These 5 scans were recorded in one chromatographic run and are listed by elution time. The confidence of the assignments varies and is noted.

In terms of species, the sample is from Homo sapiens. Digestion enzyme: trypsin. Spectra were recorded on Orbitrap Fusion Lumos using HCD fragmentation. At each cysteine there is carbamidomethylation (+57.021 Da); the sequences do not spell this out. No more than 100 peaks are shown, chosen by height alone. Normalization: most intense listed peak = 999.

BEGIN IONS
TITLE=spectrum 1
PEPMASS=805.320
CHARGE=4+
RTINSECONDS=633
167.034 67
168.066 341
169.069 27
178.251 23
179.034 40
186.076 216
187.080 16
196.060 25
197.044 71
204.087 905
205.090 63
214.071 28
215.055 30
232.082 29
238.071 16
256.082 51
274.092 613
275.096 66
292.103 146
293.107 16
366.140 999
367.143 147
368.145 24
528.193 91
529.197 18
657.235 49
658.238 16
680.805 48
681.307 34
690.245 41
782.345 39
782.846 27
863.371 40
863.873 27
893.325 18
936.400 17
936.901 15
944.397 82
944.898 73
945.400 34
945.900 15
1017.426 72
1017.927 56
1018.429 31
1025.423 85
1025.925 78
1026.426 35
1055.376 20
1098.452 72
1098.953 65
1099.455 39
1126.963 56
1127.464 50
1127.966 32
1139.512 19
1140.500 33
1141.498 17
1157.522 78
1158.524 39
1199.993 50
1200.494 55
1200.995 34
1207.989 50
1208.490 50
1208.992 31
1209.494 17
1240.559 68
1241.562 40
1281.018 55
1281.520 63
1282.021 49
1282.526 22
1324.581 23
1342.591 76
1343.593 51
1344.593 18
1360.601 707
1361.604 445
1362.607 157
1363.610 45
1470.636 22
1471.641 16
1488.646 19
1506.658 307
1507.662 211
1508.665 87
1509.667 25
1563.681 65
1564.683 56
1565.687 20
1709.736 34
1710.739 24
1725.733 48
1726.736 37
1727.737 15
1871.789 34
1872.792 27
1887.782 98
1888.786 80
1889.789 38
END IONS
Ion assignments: none made
Top candidate: no peptide assigned

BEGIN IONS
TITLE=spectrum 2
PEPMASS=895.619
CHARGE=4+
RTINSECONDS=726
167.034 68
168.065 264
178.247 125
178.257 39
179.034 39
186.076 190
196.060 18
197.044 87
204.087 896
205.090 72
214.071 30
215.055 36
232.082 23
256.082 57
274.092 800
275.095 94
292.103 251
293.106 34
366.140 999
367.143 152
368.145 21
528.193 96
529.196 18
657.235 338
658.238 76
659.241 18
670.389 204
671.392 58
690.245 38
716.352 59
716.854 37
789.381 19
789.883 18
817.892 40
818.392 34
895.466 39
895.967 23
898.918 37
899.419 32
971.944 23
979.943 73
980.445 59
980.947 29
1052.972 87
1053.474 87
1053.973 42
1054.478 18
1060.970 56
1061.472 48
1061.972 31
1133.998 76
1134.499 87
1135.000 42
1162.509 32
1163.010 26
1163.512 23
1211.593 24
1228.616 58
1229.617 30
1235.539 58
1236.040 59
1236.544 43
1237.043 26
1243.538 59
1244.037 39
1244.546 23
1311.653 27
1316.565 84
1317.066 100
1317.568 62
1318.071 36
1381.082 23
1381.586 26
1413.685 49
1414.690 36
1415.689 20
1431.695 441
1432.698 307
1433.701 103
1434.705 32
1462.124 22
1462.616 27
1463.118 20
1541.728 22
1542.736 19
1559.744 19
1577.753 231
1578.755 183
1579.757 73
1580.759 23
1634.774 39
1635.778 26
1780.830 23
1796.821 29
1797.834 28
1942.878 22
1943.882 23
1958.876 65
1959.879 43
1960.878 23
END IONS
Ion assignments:
m/z 168.065: ox HexNAc-2H2O
m/z 186.076: ox HexNAc-H2O
m/z 204.087: ox HexNAc
m/z 205.090: ox HexNAc+i
m/z 274.092: ox NeuAc-H2O
m/z 275.095: ox NeuAc-H2O+i
m/z 292.103: ox NeuAc
m/z 293.106: ox NeuAc+i
m/z 366.140: ox HexHexNAc
m/z 367.143: ox HexHexNAc+i
m/z 368.145: ox HexHexNAc+2i
m/z 528.193: ox Hex2HexNAc
m/z 529.196: ox Hex2HexNAc+i
m/z 657.235: ox HexHexNAcNeuAc
m/z 658.238: ox HexHexNAcNeuAc+i
m/z 659.241: ox HexHexNAcNeuAc+2i
m/z 670.389: y6
m/z 671.392: y6+i
m/z 716.352: Y1^2
m/z 716.854: Y1^2+i
m/z 789.381: Y1+Fuc^2
m/z 789.883: Y1+Fuc^2+i
m/z 817.892: Y2^2
m/z 818.392: Y2^2+i
m/z 898.918: Y3^2
m/z 899.419: Y3^2+i
m/z 979.943: Y4^2
m/z 980.445: Y4^2+i
m/z 980.947: Y4^2+2i
m/z 1060.970: Y5^2
m/z 1061.472: Y5^2+i
m/z 1061.972: Y5^2+2i
m/z 1228.616: Y0
m/z 1229.617: Y0+i
m/z 1431.695: Y1
m/z 1432.698: Y1+i
m/z 1433.701: Y1+2i
m/z 1434.705: Y1+3i
m/z 1577.753: Y1+Fuc
m/z 1578.755: Y1+Fuc+i
m/z 1579.757: Y1+Fuc+2i
m/z 1580.759: Y1+Fuc+3i
m/z 1634.774: Y2
m/z 1635.778: Y2+i
m/z 1780.830: Y2+Fuc
m/z 1796.821: Y3
m/z 1797.834: Y3+i
m/z 1958.876: Y4
m/z 1959.879: Y4+i
m/z 1960.878: Y4+2i
Top candidate: EN(+2350.83)ISDPTSPLR (probable, 90%)
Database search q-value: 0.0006; Species: Homo sapiens

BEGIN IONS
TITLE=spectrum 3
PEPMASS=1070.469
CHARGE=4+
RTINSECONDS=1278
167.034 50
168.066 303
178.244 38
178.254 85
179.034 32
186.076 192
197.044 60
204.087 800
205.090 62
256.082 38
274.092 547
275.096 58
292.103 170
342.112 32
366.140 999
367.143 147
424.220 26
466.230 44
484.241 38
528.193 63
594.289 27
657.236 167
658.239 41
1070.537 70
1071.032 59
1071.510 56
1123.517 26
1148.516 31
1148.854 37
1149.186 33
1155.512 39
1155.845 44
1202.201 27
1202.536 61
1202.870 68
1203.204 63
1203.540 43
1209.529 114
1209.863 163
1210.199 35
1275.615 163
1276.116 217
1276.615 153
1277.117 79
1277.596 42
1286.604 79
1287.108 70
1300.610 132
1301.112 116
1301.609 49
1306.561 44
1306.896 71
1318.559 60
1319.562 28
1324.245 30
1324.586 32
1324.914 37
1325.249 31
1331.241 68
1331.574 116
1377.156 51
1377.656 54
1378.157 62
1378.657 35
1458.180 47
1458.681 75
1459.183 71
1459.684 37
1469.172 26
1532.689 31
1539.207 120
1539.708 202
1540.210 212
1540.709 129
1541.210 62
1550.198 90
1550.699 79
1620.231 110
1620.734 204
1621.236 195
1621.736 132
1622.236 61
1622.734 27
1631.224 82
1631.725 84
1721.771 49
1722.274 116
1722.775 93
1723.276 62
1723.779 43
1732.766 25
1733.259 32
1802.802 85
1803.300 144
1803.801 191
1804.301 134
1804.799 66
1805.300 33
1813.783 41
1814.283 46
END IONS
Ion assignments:
m/z 168.066: ox HexNAc-2H2O
m/z 186.076: ox HexNAc-H2O
m/z 204.087: ox HexNAc
m/z 205.090: ox HexNAc+i
m/z 342.112: y2
m/z 366.140: ox HexHexNAc
m/z 367.143: ox HexHexNAc+i
m/z 528.193: ox Hex2HexNAc
m/z 1275.615: Y1^2
m/z 1276.116: Y1^2+i
m/z 1276.615: Y1^2+2i
m/z 1277.117: Y1^2+3i
m/z 1377.156: Y2^2
m/z 1377.656: Y2^2+i
m/z 1378.157: Y2^2+2i
m/z 1378.657: Y2^2+3i
m/z 1458.180: Y3^2
m/z 1458.681: Y3^2+i
m/z 1459.183: Y3^2+2i
m/z 1459.684: Y3^2+3i
m/z 1539.207: Y4^2
m/z 1539.708: Y4^2+i
m/z 1540.210: Y4^2+2i
m/z 1540.709: Y4^2+3i
m/z 1620.231: Y5^2
m/z 1620.734: Y5^2+i
m/z 1621.236: Y5^2+2i
m/z 1621.736: Y5^2+3i
Top candidate: LAGKPTHVNVSVVMAEVDGTCY plus an N-glycan near 1931 Da; its composition is open, taking the precursor as the M+1 isotope peak (probable, 90%)

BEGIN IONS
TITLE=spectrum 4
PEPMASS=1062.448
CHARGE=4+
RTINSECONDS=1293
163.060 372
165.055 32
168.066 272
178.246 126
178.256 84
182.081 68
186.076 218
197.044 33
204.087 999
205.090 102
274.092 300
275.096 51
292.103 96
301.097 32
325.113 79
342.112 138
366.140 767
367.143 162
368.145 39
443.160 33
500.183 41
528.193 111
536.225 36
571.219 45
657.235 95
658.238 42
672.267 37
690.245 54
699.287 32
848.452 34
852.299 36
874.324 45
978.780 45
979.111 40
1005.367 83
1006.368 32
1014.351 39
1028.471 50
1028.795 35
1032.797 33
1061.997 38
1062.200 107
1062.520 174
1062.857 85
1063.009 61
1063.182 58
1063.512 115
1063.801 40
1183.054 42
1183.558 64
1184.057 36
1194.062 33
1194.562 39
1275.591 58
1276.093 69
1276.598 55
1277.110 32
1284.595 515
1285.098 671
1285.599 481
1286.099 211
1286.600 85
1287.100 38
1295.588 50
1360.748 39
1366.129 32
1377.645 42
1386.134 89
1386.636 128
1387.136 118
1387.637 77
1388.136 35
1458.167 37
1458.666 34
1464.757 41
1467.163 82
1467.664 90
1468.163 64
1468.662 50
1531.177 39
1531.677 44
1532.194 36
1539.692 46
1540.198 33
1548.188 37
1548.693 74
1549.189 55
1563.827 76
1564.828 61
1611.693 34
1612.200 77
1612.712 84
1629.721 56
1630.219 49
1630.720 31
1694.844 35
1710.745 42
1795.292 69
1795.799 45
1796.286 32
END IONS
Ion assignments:
m/z 168.066: ox HexNAc-2H2O
m/z 182.081: y1
m/z 186.076: ox HexNAc-H2O
m/z 204.087: ox HexNAc
m/z 205.090: ox HexNAc+i
m/z 274.092: ox NeuAc-H2O
m/z 275.096: ox NeuAc-H2O+i
m/z 292.103: ox NeuAc
m/z 342.112: y2
m/z 366.140: ox HexHexNAc
m/z 367.143: ox HexHexNAc+i
m/z 368.145: ox HexHexNAc+2i
m/z 443.160: y3
m/z 500.183: y4
m/z 528.193: ox Hex2HexNAc
m/z 571.219: y5
m/z 657.235: ox HexHexNAcNeuAc
m/z 658.238: ox HexHexNAcNeuAc+i
m/z 672.267: y6
m/z 848.452: b8
m/z 874.324: y8
m/z 1005.367: y9
m/z 1006.368: y9+i
m/z 1183.054: Y0^2
m/z 1183.558: Y0^2+i
m/z 1184.057: Y0^2+2i
m/z 1284.595: Y1^2
m/z 1285.098: Y1^2+i
m/z 1285.599: Y1^2+2i
m/z 1286.099: Y1^2+3i
m/z 1360.748: b13
m/z 1386.134: Y2^2
m/z 1386.636: Y2^2+i
m/z 1387.136: Y2^2+2i
m/z 1387.637: Y2^2+3i
m/z 1467.163: Y3^2
m/z 1467.664: Y3^2+i
m/z 1468.163: Y3^2+2i
m/z 1468.662: Y3^2+3i
m/z 1548.188: Y4^2
m/z 1548.693: Y4^2+i
m/z 1549.189: Y4^2+2i
Top candidate: STGKPTLYNVSLVMSDTAGTCY plus an N-glycan near 1882 Da; its composition is open (probable, 90%)

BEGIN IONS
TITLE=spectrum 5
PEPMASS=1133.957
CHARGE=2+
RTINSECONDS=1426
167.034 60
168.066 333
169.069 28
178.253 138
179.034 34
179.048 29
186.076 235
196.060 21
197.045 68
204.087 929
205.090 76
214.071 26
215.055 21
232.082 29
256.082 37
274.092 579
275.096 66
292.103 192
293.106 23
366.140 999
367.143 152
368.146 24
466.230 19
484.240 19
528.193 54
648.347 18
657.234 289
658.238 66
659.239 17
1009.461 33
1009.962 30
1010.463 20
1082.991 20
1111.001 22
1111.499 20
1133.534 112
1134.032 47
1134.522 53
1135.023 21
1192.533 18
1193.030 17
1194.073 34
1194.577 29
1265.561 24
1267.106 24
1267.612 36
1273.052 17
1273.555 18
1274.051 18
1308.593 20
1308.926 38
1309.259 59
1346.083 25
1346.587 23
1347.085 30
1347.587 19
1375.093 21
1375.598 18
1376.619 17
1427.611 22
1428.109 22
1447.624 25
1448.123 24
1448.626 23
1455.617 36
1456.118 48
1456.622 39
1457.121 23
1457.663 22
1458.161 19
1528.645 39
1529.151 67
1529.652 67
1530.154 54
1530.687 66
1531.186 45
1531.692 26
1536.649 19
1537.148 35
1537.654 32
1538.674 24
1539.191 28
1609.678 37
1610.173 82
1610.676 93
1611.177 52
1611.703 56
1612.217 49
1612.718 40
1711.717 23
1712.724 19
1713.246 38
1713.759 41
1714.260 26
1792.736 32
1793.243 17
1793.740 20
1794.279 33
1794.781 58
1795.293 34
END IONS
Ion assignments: none made
Top candidate: no confident match